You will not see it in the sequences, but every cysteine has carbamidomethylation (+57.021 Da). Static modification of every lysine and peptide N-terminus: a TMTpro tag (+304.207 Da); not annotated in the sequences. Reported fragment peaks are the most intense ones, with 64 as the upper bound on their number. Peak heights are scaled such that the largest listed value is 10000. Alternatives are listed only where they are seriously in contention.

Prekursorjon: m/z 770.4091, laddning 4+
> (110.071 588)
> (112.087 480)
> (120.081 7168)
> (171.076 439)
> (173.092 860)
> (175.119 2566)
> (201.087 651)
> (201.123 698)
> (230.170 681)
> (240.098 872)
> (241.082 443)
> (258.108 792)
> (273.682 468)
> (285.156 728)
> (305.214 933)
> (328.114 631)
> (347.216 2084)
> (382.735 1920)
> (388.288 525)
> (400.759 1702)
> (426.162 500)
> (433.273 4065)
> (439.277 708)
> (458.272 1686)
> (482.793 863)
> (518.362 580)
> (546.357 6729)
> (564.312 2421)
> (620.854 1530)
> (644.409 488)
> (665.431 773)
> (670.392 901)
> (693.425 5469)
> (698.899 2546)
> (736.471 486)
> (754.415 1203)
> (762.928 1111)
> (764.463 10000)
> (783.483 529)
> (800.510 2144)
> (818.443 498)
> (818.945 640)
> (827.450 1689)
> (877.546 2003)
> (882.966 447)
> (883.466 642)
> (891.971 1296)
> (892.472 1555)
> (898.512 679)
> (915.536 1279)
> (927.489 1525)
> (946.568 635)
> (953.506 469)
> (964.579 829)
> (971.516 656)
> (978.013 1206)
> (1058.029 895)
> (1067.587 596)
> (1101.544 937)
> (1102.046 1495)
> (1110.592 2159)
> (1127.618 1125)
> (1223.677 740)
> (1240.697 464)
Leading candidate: QLFALSCTAEEQGVLPDDLSGVIRR
Assignment confidence: 0.99
Modified residues: only the fixed ones
Calculated monoisotopic mass: 3077.6140 Da
Precursor mass error: -2.2 ppm
Share of listed intensity explained: 88%
Bonds covered: 18 of 24
Protein: Guanine nucleotide-binding protein G(i) subunit alpha-2 (GNAI2, P04899)
Protein's organism: Homo sapiens
Neutral mass: 3077.607 Da
Order not shown by the fragments: P16-D17, L19-R24
Interpreted peaks: 112.087 [Imm-R-NH3]; 120.081 [Imm-F]; 173.092 [int(TA)]; 175.119 [y1]; 201.087 [int(AE)]; 201.123 [int(LS)]; 240.098 [int(EQ-H2O)]; 258.108 [int(EQ)]; 285.156 [int(QGV)]; 305.214 [intact tag]; 328.114 [int(PDD)]; 400.759 [y7 2+]; 433.273 [b1]; 458.272 [y8 2+]; 518.362 [a2]; 546.357 [b2]; 564.312 [y10 2+]; 620.854 [y11 2+]; 665.431 [a3]; 670.392 [y12 2+]; 693.425 [b3]; 698.899 [y13 2+]; 736.471 [a4]; 754.415 [y14-NH3 2+]; 762.928 [y14 2+]; 764.463 [b4]; 783.483 [y7-NH3]; 800.510 [y7]; 818.443 [y15-H2O 2+]; 818.945 [y15-H2O 2+ iso1]; 827.450 [y15 2+]; 877.546 [b5]; 882.966 [y16-H2O 2+]; 883.466 [y16-H2O 2+ iso1]; 891.971 [y16 2+]; 892.472 [y16 2+ iso1]; 898.512 [y8-NH3]; 915.536 [y8]; 927.489 [y17 2+]; 946.568 [b6-H2O]; 964.579 [b6]; 978.013 [y18 2+]; 1058.029 [y19 2+]; 1101.544 [y20 2+]; 1102.046 [y20 2+ iso1]; 1110.592 [y10-NH3]; 1127.618 [y10]; 1223.677 [y11-NH3]; 1240.697 [y11]

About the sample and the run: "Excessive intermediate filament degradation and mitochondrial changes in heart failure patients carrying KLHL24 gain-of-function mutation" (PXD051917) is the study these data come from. Species of origin: Homo sapiens. The study asks how a gain-of-function mutation in the ubiquitin ligase adaptor KLHL24 causes heart failure. It compares patient-derived induced pluripotent stem cell cardiomyocytes carrying the mutation with gene-repaired isogenic controls by TMT proteomics, and patient left ventricle tissue with control tissue by label-free proteomics. The digesting enzyme was trypsin. Acquisition details: instrument Orbitrap Exploris 480, fragmentation HCD.